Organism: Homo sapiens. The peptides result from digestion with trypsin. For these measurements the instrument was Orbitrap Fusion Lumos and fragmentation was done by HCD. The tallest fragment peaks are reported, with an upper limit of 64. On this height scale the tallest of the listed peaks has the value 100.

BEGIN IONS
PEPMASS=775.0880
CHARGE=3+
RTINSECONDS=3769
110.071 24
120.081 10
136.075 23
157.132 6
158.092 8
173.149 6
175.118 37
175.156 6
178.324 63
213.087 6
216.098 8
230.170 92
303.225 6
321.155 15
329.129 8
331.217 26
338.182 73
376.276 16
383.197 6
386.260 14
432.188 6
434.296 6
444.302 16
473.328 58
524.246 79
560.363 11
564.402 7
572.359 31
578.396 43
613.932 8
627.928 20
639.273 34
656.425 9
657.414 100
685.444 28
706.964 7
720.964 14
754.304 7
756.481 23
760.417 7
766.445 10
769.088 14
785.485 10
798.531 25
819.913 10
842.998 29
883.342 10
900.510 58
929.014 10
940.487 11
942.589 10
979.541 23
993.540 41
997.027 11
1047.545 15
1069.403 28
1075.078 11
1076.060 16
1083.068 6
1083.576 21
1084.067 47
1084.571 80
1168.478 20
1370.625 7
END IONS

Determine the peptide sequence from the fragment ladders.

From precursor m/z 775.0880 and charge 3+, the neutral mass comes to 2322.242 Da.

Here is the y series, read from the C-terminus and starting from water plus a proton (19.018):
y1 175.118: +156.100 = R
y2 338.182: +163.064 = Y
y? 524.246: +186.064 = maybe W, or A + D, or E + G; order not shown
y? 639.273: +115.027 = D
y? 754.304: +115.031 = D
y? 883.342: +129.038 = E
y? 1069.403: +186.061 = maybe W, or A + D, or E + G; order not shown
y? 1168.478: +99.075 = V
Last y -> MH+ (whole peptide): 1154.77 = a gap of unknown composition

For the b series, read from the N-terminus and start from a proton (1.007):
b1 331.217: +330.210 = T with the terminal +229.16
b2 444.302: +113.085 = L/I
b3 572.359: +128.057 = Q
b4 685.444: +113.085 = L/I
b5 798.531: +113.087 = L/I

Between the cleavages of b 798.531 and y 1168.478, by the precursor mass: 357.25 = K(+229.16)

The steps fix [TMT6plex]-TLQLLK[TMT6plex]V[gap 186.061]EDD[gap 186.064]YR, where a mass stands for residues that they leave open. Any L could be I.

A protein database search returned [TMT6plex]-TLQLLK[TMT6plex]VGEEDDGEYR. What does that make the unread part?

- GE: calculated 186.064, observed 186.061
- GE: calculated 186.064, observed 186.064
Calculated mass 2322.247 Da; observed 2322.242 Da.

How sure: 99%
Matched peaks:
230.170  tag ion
524.246  y4
338.182  y2
900.510  b12²⁺
578.396  b6²⁺
993.540  b14²⁺
175.118  y1
639.273  y5
572.359  b3
842.998  b11²⁺
1069.403  y9
685.444  b4
331.217  b1
798.531  b5
136.075  imm Y
627.928  b7²⁺
1168.478  y10
444.302  b2
321.155  y2-NH3
769.088  precursor-H2O³⁺
720.964  b9²⁺
940.487  y14²⁺
1075.078  b15²⁺
997.027  y15²⁺
929.014  b13²⁺
785.485  b10²⁺
883.342  y7
819.913  y12²⁺
158.092  y1-NH3
754.304  y6
303.225  a1